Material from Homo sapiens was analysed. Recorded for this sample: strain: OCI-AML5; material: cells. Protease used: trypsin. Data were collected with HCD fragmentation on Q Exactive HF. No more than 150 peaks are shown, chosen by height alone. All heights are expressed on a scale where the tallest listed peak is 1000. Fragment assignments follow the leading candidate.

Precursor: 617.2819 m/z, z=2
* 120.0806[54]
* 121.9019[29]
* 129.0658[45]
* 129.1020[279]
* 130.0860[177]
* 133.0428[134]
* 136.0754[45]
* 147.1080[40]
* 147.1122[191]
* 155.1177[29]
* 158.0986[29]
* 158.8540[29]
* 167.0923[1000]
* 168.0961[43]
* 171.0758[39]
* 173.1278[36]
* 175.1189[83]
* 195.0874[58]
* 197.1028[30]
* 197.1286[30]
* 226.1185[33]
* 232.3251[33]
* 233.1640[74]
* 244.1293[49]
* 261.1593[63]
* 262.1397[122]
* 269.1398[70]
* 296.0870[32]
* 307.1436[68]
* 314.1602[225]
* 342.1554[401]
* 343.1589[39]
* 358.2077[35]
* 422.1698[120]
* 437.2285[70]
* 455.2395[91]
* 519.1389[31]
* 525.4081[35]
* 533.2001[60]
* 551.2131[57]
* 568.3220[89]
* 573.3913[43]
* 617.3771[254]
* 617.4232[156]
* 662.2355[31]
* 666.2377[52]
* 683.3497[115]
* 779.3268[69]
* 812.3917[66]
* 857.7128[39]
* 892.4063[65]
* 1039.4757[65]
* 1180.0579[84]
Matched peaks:
- 167.0923: a1
- 342.1554: b2
- 129.1020: y1-H2O
- 314.1602: a2
- 147.1122: y1
- 130.0860: y1-NH3
- 133.0428: imm(C(cam))
- 262.1397: y2
- 422.1698: y3
- 683.3497: b5
- 455.2395: b3
- 568.3220: b4
- 233.1640: int. FI-CO
- 437.2285: b3-H2O
- 779.3268: y6
- 812.3917: b6
- 1039.4757: y8
- 892.4063: y7
- 261.1593: int. FI
- 533.2001: y4-H2O
- 195.0874: b1
- 551.2131: y4
- 120.0806: imm(F)
- 666.2377: y5
- 244.1293: y2-H2O
- 168.0961: a1 isotope
- 343.1589: b2 isotope
Suggested sequence: (cam)-HFILDEC(cam)DK (toss-up, 50%); else H(cam)FILDEC(cam)DK (long shot, 35%)
Localization is not certain.
Protein match: Spliceosome RNA helicase DDX39B (DDX39B, Q13838)
Residues: 192-200
Precursor neutral mass: 1232.549 Da